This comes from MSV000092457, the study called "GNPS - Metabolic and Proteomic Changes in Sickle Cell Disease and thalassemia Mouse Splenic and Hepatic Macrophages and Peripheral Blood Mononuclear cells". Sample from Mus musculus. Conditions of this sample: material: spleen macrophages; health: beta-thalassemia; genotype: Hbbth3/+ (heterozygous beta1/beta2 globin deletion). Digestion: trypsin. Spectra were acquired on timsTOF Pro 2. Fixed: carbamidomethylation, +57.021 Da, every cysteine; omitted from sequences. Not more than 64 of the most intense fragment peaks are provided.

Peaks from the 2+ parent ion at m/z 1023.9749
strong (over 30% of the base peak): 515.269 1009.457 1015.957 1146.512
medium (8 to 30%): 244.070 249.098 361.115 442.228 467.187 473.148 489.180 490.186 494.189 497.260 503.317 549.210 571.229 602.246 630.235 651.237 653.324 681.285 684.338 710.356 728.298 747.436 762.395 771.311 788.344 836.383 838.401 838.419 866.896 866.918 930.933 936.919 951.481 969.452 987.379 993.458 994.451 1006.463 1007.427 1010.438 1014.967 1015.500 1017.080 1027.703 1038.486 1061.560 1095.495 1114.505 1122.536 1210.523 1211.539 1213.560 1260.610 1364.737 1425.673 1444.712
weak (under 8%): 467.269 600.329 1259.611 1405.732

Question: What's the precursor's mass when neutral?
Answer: 2045.935 Da; that is (m/z − 1.00728) times 2.

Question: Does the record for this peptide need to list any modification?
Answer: No modification to report.

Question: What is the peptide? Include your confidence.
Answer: {"WQCEALLHGDQGHPWGR": "very strong, 99%"}

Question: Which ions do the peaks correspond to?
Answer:
- 361.115: internal CEA
- 497.260: y4-H2O
- 515.269: y4
- 771.311: b6-NH3
- 788.344: b6
- 866.896: y15++
- 930.933: y16++
- 936.919: b16++
- 1009.457: y9
- 1014.967: p-H2O++
- 1038.486: b8
- 1095.495: b9
- 1146.512: y10
- 1210.523: b10
- 1259.611: y11

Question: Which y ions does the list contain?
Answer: y4, y9, y10, y11, y15 and y16.

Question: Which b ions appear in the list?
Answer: b6, b8, b9, b10 and b16.